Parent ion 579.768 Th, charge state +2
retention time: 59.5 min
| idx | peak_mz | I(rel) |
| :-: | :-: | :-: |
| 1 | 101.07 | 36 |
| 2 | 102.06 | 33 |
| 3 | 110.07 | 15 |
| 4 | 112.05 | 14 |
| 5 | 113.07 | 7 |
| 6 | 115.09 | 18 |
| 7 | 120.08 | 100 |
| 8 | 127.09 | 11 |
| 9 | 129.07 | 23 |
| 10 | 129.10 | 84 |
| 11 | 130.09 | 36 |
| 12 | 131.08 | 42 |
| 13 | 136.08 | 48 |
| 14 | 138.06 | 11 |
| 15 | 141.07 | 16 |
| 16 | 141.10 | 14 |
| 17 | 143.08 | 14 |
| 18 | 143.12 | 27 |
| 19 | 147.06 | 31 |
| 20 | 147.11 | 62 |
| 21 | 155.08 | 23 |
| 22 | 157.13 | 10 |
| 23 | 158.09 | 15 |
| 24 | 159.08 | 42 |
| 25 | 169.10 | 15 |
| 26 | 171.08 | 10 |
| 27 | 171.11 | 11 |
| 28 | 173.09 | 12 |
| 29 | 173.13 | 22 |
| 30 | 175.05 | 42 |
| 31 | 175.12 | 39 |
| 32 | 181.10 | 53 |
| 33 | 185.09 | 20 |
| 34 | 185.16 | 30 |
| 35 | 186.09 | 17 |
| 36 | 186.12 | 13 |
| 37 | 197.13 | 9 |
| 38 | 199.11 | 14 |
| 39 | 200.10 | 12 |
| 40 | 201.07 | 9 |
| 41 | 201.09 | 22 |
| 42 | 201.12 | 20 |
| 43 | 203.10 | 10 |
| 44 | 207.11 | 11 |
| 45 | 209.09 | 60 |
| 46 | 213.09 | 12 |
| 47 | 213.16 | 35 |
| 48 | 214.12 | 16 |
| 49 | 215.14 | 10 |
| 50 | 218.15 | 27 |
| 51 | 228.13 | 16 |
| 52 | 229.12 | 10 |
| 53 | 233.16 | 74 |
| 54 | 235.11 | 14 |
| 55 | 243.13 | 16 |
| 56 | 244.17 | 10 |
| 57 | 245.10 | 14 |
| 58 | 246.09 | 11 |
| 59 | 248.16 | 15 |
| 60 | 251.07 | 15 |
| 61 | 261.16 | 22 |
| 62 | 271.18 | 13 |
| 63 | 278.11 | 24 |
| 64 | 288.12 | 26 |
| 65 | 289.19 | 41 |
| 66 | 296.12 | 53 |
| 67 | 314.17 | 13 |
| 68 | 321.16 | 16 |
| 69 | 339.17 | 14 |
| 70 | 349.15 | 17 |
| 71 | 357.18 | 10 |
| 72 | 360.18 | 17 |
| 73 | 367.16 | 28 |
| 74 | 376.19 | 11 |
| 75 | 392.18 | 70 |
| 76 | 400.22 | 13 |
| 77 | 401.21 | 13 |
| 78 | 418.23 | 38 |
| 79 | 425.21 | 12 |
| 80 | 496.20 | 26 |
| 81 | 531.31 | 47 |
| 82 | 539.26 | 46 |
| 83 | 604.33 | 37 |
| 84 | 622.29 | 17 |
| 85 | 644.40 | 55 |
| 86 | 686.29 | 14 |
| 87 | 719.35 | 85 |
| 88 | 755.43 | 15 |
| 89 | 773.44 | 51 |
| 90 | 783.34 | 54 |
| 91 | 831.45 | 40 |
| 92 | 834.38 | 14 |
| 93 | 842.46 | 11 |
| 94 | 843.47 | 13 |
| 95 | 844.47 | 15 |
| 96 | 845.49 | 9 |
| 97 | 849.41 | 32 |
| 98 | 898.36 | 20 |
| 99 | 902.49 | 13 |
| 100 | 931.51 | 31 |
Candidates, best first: {"LFDPM(ox)GYSGR": "95%"}
Modified residues: oxidation on M5 | Chemical formula: C51H75N13O16S | Calculated mass: 1157.5175 Da | Bonds covered: 5 of 9 | Taxon: Chlorella vulgaris | Observed mass: 1157.521 Da | Residues whose order the peaks leave open: L1-F2, G6-G9
Fragment ions:
y1: 175.12
y5: 539.26
y6: 686.29
y7: 783.34
y7++: 392.18
y8: 898.36
b2: 261.16
b3: 376.19
y1-NH3: 158.09
y6-CH4SO: 622.29
y7-CH4SO: 719.35
y7-CH4SO++: 360.18
y8-CH4SO: 834.38
a2: 233.16
immonium F: 120.08
immonium Y: 136.08

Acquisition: Material from Chlorella vulgaris was analysed. Conditions of this sample: material: whole cells; treatment: spark discharge; extract: pellet; time: directly processed. Digestion enzyme: trypsin. Recorded with HCD fragmentation (instrument: Q Exactive).